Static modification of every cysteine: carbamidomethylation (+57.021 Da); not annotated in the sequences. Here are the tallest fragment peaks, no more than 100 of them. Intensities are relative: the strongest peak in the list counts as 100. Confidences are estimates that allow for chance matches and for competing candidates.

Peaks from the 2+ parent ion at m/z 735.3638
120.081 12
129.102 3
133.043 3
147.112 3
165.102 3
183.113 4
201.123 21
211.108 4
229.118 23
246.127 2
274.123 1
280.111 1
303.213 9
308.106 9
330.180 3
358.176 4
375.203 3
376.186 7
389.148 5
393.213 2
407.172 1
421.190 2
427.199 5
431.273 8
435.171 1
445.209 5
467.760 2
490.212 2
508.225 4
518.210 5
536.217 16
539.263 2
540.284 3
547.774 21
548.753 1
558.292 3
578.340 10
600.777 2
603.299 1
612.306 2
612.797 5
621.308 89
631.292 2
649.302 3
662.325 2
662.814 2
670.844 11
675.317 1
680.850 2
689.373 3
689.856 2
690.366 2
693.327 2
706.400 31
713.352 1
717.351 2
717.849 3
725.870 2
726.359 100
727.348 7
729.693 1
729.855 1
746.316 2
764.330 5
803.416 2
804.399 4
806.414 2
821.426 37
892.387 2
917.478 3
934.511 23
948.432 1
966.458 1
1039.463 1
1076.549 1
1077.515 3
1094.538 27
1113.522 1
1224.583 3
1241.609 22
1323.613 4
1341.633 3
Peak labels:
| m/z | ion |
|---|---|
| 120.081 | immonium F |
| 129.102 | y1-H2O |
| 133.043 | immonium C(cam) |
| 147.112 | y1 |
| 201.123 | a2 |
| 211.108 | b2-H2O |
| 229.118 | b2 |
| 246.127 | int CI-CO |
| 274.123 | int CI |
| 280.111 | int FC-CO |
| 303.213 | y2 |
| 308.106 | int FC |
| 358.176 | b3-H2O |
| 376.186 | b3 |
| 389.148 | int CID |
| 407.172 | int VFC |
| 421.190 | int FCI |
| 431.273 | y3 |
| 467.760 | y7(2+) |
| 508.225 | a4 |
| 518.210 | b4-H2O |
| 536.217 | b4 |
| 539.263 | y8-NH3(2+) |
| 547.774 | y8(2+) |
| 578.340 | y4 |
| 612.306 | y9-H2O(2+) |
| 612.797 | y9-NH3(2+) |
| 621.308 | y9(2+) |
| 631.292 | b5-H2O |
| 649.302 | b5 |
| 662.325 | y10-NH3(2+) |
| 670.844 | y10(2+) |
| 689.373 | y5-NH3 |
| 706.400 | y5 |
| 726.359 | precursor-H2O(2+) |
| 746.316 | b6-H2O |
| 764.330 | b6 |
| 803.416 | y6-H2O |
| 804.399 | y6-NH3 |
| 821.426 | y6 |
| 892.387 | b7 |
| 917.478 | y7-NH3 |
| 934.511 | y7 |
| 1039.463 | b8 |
| 1077.515 | y8-NH3 |
| 1094.538 | y8 |
| 1224.583 | y9-NH3 |
| 1241.609 | y9 |
| 1323.613 | b10 |
Best hit: EVFCIDQFQRK - very strong
Modifications: only the fixed ones
Molecular formula: C65H100N18O19S
Monoisotopic mass: 1468.7133 Da

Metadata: Sample conditions: run type: standard. Precursor fragmentation: HCD. These are synthetic peptides, not a digest.